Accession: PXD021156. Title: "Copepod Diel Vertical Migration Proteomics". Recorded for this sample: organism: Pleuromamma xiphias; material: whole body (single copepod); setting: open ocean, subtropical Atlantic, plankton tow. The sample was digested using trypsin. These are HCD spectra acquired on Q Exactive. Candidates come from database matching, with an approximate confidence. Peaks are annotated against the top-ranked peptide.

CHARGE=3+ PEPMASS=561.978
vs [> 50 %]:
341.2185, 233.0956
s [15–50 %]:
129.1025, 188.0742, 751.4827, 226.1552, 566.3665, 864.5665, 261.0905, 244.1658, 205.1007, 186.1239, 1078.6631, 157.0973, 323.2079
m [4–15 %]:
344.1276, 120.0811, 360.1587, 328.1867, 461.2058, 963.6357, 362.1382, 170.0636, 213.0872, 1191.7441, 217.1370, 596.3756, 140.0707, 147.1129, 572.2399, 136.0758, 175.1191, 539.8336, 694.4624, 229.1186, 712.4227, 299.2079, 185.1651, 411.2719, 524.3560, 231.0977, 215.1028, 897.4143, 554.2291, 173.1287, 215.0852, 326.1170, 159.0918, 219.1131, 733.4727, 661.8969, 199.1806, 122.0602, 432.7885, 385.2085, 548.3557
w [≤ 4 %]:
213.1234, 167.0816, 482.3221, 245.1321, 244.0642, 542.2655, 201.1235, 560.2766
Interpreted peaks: none made
Leading candidate: not identified